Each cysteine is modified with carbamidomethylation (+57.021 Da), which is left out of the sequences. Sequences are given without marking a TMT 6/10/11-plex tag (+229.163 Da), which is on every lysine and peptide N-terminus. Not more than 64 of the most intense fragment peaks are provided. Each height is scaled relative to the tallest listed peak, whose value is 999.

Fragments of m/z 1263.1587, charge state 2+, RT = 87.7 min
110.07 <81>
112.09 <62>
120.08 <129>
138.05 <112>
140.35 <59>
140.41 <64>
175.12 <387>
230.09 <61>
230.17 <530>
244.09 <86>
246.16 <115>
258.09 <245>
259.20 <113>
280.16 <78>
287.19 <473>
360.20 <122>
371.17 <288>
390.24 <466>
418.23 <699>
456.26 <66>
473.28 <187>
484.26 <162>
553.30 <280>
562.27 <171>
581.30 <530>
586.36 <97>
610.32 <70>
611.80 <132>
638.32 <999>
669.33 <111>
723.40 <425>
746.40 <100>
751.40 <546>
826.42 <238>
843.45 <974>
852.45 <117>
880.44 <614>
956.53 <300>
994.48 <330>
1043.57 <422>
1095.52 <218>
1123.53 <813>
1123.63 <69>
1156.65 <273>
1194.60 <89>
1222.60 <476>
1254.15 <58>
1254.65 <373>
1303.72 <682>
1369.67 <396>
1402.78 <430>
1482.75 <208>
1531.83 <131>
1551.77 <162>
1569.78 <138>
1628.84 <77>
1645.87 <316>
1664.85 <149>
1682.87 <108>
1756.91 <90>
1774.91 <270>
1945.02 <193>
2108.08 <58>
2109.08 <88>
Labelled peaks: 175.12 is y1 +R, 246.16 is y2 +A, 360.20 is y3 +N, 473.28 is y4 +L, 586.36 is y5 +I, 746.40 is y6 +C, 843.45 is y7 +P, 956.53 is y8 +L, 1043.57 is y9 +S, 1156.65 is y10 +L, 1303.72 is y11 +F, 1402.78 is y12 +V, 1531.83 is y13 +E, 1645.87 is y14 +N, 1774.91 is y15 +E, 1945.02 is y17 +GI, 2108.08 is y18 +Y, 287.19 is b1 +G, 418.23 is b2 +M, 581.30 is b3 +Y, 638.32 is b4 +G, 751.40 is b5 +I, 880.44 is b6 +E, 994.48 is b7 +N, 1123.53 is b8 +E, 1222.60 is b9 +V, 1369.67 is b10 +F, 1482.75 is b11 +L, 1569.78 is b12 +S, 1682.87 is b13 +L, 456.26 is y4-NH3, 826.42 is y7-NH3, 1628.84 is y14-NH3, 1756.91 is y15-H2O, 1551.77 is b12-H2O, 1664.85 is b13-H2O, 259.20 is a1, 390.24 is a2, 553.30 is a3, 610.32 is a4, 723.40 is a5, 852.45 is a6, 1194.60 is a9, 1254.15 is precursor-H2O²⁺, 1254.65 is precursor-NH3²⁺, 230.09 is int PC-CO, 244.09 is int EN, 258.09 is int PC, 371.17 is int LPC, 484.26 is int LPCI, 669.33 is int PCILNA, 112.09 is immonium R-NH3, 120.08 is immonium F, 230.17 is intact tag, 2109.08 is y18 isotope
Peptide call: GMYGIENEVFLSLPCILNAR
ID confidence: 99%
Close rivals: none
Modified residues: only the fixed ones
Chemical formula: C110[13C]4H182N27[15N]O32S2
Mass error: +0.3 ppm
Bond coverage: 19 of 19
Protein: L-lactate dehydrogenase B chain (Ldhb, P16125)
Protein's organism: Mus musculus
Precursor neutral mass: 2524.303 Da

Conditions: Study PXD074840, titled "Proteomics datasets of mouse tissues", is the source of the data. organism=Mus musculus. Digestion of the proteins employed trypsin. Fragment spectra were generated by HCD and measured on Orbitrap Exploris 240.